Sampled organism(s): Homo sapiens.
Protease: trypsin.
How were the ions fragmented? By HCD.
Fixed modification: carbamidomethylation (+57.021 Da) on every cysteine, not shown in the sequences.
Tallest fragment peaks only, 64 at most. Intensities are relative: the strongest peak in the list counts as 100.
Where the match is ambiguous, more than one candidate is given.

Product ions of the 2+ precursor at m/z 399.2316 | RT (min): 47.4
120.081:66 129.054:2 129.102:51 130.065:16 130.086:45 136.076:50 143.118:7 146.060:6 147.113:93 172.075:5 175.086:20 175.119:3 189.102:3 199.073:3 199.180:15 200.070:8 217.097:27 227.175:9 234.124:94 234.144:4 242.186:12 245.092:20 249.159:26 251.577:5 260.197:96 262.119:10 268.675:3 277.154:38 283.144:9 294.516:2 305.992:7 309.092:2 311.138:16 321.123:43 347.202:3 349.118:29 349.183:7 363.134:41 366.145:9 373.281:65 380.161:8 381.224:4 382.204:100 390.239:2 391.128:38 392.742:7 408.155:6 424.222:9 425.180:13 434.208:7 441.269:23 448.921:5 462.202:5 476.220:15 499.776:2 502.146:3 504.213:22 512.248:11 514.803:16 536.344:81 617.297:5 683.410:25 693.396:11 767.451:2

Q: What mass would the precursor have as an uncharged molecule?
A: A neutral mass of 796.449 Da follows from (m/z − 1.00728) × 2.

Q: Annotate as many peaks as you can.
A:
  147.113 y1 +K
  260.197 y2 +I
  373.281 y3 +I
  536.344 y4 +Y
  268.675 y4 2+
  683.410 y5 +F
  262.119 b2 +NF
  425.180 b3 +Y
  129.102 y1-H2O
  130.086 y1-NH3
  242.186 y2-H2O
  245.092 b2-NH3
  408.155 b3-NH3
  234.124 a2
  199.180 int. II-CO
  227.175 int. II
  249.159 int. YI-CO
  277.154 int. YI
  283.144 int. FY-CO
  311.138 int. FY
  390.239 int. YII
  424.222 int. FYI
  120.081 immonium F
  136.076 immonium Y

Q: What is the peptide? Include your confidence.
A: NFYIIK, 98%

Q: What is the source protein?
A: Tyrosine--tRNA ligase, mitochondrial (YARS2, Q9Y2Z4), residues 468 to 473.

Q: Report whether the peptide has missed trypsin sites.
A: Missed cleavages: none.